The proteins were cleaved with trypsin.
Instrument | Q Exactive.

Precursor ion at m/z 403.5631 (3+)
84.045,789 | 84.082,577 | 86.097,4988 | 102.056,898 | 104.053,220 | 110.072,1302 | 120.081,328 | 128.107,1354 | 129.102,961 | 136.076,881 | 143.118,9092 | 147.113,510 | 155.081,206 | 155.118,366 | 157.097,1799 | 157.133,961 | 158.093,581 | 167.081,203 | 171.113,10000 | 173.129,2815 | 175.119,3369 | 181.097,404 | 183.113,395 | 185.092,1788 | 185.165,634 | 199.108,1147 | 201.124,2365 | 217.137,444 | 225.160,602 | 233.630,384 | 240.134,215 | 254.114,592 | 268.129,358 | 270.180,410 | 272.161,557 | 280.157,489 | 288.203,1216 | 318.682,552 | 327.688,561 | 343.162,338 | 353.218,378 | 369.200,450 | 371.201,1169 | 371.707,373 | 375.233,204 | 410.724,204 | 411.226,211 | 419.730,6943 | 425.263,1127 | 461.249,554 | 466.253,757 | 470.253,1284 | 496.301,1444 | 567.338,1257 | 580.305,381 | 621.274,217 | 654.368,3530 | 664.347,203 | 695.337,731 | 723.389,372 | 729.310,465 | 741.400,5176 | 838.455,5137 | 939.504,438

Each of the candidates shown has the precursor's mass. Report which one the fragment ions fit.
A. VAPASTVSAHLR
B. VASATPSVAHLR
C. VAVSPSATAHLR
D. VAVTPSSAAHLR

Answer: D

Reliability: almost certain, 99%
Assigned peaks:
- 171.113: b2
- 143.118: a2
- 419.730: y8++
- 741.400: y7
- 838.455: y8
- 86.097: imm(L/I)
- 654.368: y6
- 175.119: y1
- 173.129: internal VT-CO
- 201.124: internal VT
- 157.097: internal PS-CO
- 185.092: internal PS
- 496.301: y4
- 110.072: imm(H)
- 470.253: y9++
- 567.338: y5
- 288.203: y2
- 371.201: y7++
- 199.108: internal TP
- 425.263: y3
- 158.093: y1-NH3
- 327.688: y6++
- 272.161: internal AVT
- 461.249: b10++
- 318.682: y6-H2O++
- 939.504: y9
- 270.180: b3
- 181.097: internal TP-H2O
- 183.113: internal VT-H2O
- 353.218: b4-H2O
- 723.389: y7-H2O
- 343.162: internal PSSA
- 411.226: y8-H2O++ isotope
- 410.724: y8-H2O++
- 167.081: internal PS-H2O